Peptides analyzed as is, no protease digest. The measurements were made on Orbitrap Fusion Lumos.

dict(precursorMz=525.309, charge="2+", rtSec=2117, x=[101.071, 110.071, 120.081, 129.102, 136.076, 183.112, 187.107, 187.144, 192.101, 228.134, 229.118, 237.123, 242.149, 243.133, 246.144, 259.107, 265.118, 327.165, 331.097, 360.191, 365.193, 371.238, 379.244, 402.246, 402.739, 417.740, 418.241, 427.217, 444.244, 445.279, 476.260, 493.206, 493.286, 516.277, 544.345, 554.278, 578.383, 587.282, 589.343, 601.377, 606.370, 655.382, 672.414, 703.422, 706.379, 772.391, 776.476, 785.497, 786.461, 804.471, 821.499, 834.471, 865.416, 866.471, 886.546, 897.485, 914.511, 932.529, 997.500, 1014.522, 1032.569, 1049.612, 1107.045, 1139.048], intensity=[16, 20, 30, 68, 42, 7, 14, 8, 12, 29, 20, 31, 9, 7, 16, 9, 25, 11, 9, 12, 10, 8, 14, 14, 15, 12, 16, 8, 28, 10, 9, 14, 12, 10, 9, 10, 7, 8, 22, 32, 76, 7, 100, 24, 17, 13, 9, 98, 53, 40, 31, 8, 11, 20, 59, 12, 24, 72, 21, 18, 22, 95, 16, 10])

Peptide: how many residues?
9 residues in total.

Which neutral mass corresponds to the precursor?
1048.603 Da, which is the difference m/z − 1.00728 multiplied by 2.

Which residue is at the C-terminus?
Valine, symbol V.

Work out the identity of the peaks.
246.144 y2 +QV, 444.244 y4 +PT, 379.244 b3 +KLH, 493.286 b4 +N, 606.370 b5 +L, 703.422 b6 +P, 804.471 b7 +T, 402.739 b7^2, 932.529 b8 +Q, 228.134 y2-18, 229.118 y2-17, 427.217 y4-17, 476.260 b4-17, 589.343 b5-17, 786.461 b7-18, 914.511 b8-18, 776.476 a7, 1049.612 precursor, 327.165 int. PTQ, 365.193 int. LHN, 101.071 imm Q, 110.071 imm H

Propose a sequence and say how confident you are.
KLHNLPTQV
Confidence: 0.99

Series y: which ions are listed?
y2 and y4.

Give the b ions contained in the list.
b3, b4, b5, b6, b7 and b8.